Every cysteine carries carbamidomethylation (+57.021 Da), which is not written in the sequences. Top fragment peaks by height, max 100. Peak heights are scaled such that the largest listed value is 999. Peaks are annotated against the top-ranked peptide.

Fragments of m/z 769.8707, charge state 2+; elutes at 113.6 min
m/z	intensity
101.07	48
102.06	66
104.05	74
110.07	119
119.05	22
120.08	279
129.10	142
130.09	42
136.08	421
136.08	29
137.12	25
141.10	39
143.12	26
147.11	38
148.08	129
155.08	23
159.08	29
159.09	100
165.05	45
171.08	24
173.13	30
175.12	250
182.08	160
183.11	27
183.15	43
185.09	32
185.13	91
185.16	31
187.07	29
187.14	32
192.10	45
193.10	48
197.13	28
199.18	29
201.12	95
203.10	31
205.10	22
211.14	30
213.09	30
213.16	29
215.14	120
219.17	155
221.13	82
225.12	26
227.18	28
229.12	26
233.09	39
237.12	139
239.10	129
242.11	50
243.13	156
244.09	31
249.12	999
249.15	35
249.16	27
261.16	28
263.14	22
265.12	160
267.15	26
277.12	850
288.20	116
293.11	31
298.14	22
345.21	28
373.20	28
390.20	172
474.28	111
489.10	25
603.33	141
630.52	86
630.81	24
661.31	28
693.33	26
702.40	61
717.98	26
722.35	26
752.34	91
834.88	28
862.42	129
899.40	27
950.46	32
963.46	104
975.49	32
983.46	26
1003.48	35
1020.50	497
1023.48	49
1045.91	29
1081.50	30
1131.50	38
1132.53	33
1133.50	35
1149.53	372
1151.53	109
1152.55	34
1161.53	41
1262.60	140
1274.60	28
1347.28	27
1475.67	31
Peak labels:
y1 +R	175.12
y2 +L	288.20
y3 +W	474.28
y4 +E	603.33
y5 +V	702.40
y6 +C	862.42
y7 +T	963.46
y8 +G	1020.50
y9 +E	1149.53
y10 +L	1262.60
b2 +[+42.0106]-AY	277.12
b3 +L	390.20
y8-NH3	1003.48
y9-NH3	1132.53
a2	249.12
internal-GT	159.08
internal-EG	187.07
internal-VE-CO	201.12
internal-LE-CO	215.14
internal-LE-H2O	225.12
internal-VE	229.12
internal-LE	243.13
E immonium	102.06
Y immonium	136.08
W immonium	159.09
What it could be:
1. [+42.0106]-AYLEGTCVEWLR: firm
Formula: C69H103N17O21S | Calculated mass: 1537.7235 Da | Precursor mass error: +2.2 ppm | Bond coverage: 10 of 11 | Protein match: HLA class I histocompatibility antigen, C alpha chain (HLA-C, P10321) | Taxon: Homo sapiens

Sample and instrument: The sample material stems from Homo sapiens. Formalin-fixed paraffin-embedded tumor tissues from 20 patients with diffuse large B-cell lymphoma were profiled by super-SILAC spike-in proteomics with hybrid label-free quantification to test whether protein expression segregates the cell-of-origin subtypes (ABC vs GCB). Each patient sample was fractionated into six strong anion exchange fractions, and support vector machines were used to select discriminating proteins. Sample details: material: formalin-fixed paraffin-embedded tumor tissue; clinical group: diffuse large B-cell lymphoma; mixed: patient tumor and super-SILAC cell line standard; extract: tryptic peptides, strong anion exchange fractionation. Digestion protease: trypsin. How were the ions fragmented? By HCD.